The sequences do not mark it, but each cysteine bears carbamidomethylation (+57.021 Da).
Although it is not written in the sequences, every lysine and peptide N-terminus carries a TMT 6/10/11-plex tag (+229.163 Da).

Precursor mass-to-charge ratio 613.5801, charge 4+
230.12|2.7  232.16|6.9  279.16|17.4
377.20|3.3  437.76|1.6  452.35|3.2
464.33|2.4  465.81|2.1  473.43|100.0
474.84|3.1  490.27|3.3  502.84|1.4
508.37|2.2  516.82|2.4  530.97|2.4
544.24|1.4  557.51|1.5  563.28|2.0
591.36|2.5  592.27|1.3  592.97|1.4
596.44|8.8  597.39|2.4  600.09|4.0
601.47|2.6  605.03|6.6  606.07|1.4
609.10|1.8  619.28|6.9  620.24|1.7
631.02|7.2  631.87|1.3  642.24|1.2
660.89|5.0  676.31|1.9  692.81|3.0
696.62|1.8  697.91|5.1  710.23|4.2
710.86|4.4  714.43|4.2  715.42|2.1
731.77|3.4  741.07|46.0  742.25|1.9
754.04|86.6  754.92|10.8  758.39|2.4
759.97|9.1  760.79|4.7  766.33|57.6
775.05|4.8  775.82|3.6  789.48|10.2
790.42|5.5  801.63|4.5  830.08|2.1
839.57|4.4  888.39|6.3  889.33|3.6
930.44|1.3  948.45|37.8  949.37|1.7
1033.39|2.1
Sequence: FIEGAREVEMDAVGKEGR (0.99)
Mods: only the fixed ones | Mass error: -3.3 ppm | Share of listed intensity explained: 67% | Cleavages seen: 12 of 17 | From protein: Carbamoyl-phosphate synthase [ammonia], mitochondrial (Cps1, P07756) | Residues: 1169-1186 | Precursor neutral mass: 2450.291 Da | Order not fixed by the main ion series: A5-R6, M10-D11, V13-E16
Fragment annotation: 232.16 [y2], 377.20 [b1], 473.43 [y7^2], 490.27 [b2], 591.36 [a3], 596.44 [y9^2], 619.28 [b3], 620.24 [b3 iso1], 631.02 [b9^2], 660.89 [y10^2], 710.23 [y11^2], 741.07 [b16^3], 754.04 [b11^2], 758.39 [y5-NH3], 759.97 [b17^3], 766.33 [y12-NH3^2 or y12-H2O^2], 775.05 [y12^2], 789.48 [b12^2], 888.39 [y14^2]

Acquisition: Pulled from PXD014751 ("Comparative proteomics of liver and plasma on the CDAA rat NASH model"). The sample is from Rattus norvegicus. Conditions of this sample: strain: Han Wistar (RjHan:WI); time: 12 weeks on diet; diet: CDAA and CSAA animals mixed in one TMT plex. Protease used: trypsin. The peptide ions were fragmented by CID; the mass spectrometer was Orbitrap Fusion Lumos. Fragment m/z values are accurate only to about 0.5.